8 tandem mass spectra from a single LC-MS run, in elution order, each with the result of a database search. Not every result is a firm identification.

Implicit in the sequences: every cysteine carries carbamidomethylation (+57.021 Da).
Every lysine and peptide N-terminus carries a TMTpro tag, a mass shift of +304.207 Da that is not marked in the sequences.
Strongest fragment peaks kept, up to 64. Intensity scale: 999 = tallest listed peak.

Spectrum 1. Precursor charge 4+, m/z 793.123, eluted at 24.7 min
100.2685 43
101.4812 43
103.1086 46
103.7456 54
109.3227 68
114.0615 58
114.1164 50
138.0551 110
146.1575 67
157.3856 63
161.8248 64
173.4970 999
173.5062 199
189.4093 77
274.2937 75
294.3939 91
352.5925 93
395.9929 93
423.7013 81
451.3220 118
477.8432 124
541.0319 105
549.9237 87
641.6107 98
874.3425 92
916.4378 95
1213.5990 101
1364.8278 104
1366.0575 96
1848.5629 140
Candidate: unknown
Precursor neutral mass: 3168.463 Da

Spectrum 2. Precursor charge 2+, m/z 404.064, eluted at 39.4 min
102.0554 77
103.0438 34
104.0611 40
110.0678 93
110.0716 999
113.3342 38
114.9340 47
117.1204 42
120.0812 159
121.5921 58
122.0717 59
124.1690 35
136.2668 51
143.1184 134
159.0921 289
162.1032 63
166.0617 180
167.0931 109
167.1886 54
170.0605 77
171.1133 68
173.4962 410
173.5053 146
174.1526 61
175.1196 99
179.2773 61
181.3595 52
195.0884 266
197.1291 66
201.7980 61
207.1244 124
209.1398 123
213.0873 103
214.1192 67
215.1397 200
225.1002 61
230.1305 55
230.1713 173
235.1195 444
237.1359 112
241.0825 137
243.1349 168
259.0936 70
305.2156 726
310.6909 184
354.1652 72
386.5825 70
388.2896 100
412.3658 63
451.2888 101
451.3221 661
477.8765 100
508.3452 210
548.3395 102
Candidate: unidentified
Precursor neutral mass: 806.113 Da

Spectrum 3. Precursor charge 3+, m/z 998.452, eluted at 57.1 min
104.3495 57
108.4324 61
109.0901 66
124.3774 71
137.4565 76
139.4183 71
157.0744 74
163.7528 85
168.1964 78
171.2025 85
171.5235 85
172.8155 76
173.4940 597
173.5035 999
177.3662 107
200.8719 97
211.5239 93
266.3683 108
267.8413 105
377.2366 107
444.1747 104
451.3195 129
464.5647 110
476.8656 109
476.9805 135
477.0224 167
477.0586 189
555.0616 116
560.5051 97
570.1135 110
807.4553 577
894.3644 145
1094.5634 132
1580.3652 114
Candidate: none found
Precursor neutral mass: 2992.334 Da

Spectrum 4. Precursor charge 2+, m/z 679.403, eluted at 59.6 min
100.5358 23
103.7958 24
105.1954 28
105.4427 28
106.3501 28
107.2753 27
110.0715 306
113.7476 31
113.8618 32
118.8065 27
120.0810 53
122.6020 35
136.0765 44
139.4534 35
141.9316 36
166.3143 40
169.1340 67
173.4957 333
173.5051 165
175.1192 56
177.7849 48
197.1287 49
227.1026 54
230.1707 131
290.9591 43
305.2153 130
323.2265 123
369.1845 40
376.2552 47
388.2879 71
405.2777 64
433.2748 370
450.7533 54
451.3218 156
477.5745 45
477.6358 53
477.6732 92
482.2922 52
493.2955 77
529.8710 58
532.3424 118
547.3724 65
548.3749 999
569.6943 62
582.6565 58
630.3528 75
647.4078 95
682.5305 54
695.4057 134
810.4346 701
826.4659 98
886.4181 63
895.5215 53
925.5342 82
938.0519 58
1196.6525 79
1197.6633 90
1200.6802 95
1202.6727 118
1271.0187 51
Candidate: AGVYDPK
Probability: 50%
Precursor neutral mass: 1356.791 Da
Peak labels:
| m/z | ion |
|---|---|
| 451.3218 | y1+ |
| 548.3749 | y2+ |
| 826.4659 | y4+ |
| 925.5342 | y5+ |
| 376.2552 | b1+ |
| 433.2748 | b2+ |
| 532.3424 | b3+ |
| 695.4057 | b4+ |
| 810.4346 | b5+ |
| 405.2777 | a2+ |
| 136.0765 | imm. Y |
| 305.2153 | whole tag |

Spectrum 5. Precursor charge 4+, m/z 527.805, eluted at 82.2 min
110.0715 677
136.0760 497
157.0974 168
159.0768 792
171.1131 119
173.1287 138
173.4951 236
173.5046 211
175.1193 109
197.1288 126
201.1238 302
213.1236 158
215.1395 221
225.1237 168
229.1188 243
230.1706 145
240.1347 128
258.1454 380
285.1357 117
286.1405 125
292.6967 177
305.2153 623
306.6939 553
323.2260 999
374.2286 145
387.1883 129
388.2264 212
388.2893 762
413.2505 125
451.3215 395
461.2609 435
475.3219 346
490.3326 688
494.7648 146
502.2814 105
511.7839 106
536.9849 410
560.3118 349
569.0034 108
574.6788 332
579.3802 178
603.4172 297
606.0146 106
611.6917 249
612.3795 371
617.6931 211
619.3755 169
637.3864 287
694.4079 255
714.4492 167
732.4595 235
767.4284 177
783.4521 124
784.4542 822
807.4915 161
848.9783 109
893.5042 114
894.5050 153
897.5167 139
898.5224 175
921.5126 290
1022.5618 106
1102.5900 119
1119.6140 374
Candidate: no reliable match
Precursor neutral mass: 2107.191 Da

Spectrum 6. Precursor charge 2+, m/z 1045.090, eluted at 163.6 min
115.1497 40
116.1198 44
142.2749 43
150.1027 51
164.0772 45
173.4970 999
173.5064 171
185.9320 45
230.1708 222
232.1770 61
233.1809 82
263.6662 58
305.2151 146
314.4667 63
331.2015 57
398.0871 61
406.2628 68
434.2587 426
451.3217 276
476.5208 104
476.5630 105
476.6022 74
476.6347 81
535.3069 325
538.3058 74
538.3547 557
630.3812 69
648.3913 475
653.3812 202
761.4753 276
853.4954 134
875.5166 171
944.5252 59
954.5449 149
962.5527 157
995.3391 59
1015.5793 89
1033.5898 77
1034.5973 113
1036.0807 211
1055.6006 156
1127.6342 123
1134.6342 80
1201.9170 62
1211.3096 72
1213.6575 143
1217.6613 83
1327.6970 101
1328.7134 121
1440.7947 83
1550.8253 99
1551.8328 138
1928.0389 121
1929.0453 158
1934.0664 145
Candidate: ETIINTDLEYAAK
Probability: 75%
Precursor neutral mass: 2088.165 Da
Peak labels:
| m/z | ion |
|---|---|
| 451.3217 | y1+ |
| 1328.7134 | y9+ |
| 434.2587 | b1+ |
| 535.3069 | b2+ |
| 648.3913 | b3+ |
| 761.4753 | b4+ |
| 875.5166 | b5+ |
| 630.3812 | b3-H2O+ |
| 406.2628 | a1+ |
| 1036.0807 | parent-H2O++ |
| 305.2151 | whole tag |

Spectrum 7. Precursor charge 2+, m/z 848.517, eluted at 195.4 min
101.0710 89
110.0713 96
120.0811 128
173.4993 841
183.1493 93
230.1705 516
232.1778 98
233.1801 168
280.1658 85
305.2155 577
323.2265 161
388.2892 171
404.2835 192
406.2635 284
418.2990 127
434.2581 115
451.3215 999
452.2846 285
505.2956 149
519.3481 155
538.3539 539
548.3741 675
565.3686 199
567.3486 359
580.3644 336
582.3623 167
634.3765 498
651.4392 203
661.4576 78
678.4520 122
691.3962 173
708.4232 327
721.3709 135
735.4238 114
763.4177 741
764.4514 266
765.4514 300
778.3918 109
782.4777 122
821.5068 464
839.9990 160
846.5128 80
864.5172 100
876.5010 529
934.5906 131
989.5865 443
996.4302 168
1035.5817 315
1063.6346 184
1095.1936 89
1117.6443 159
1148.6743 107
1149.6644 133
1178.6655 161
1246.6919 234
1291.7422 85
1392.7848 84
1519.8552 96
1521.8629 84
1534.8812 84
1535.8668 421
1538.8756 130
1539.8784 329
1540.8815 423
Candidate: FLLNNEIPK
Probability: 75%
Precursor neutral mass: 1695.019 Da
Peak labels:
| m/z | ion |
|---|---|
| 451.3215 | y1+ |
| 548.3741 | y2+ |
| 661.4576 | y3+ |
| 452.2846 | b1+ |
| 565.3686 | b2+ |
| 678.4520 | b3+ |
| 1035.5817 | b6+ |
| 1148.6743 | b7+ |
| 839.9990 | parent-NH3++ |
| 120.0811 | imm. F |
| 305.2155 | whole tag |
Looks chimeric with: TLDEILQEK/2 at m/z 849.00, with b2+ 519.3481, y2+ 580.3644, b3+ 634.3765, y3+ 708.4232, b4+ 763.4177, y4+ 821.5068, b5+ 876.5010, y5+ 934.5906, b6+ 989.5865, y6+ 1063.6346, b7+ 1117.6443, y7+ 1178.6655, b8+ 1246.6919, y8+ 1291.7422

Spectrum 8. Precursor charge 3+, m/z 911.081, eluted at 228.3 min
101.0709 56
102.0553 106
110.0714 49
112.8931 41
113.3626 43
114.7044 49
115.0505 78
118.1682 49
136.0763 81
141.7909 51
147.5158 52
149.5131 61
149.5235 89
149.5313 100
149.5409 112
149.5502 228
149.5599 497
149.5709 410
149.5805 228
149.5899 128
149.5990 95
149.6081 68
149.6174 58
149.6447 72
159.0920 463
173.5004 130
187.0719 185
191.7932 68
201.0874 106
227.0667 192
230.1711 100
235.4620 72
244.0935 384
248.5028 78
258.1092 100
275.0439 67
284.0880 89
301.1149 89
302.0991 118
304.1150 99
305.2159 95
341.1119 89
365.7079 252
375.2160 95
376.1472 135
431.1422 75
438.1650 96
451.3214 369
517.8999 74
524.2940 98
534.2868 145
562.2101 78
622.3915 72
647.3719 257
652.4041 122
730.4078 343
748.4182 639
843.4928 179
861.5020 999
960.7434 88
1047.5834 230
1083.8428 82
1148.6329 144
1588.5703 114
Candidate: no peptide assigned
Precursor neutral mass: 2730.221 Da

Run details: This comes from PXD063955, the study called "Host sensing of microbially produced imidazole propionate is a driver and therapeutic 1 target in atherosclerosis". Sample from Mus musculus. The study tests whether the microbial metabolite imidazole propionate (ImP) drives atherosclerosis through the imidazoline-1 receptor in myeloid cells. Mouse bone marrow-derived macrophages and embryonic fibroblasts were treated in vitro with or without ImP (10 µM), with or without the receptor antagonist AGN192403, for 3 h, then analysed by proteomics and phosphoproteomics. Proteins were digested with trypsin. Acquired on Orbitrap Fusion with HCD.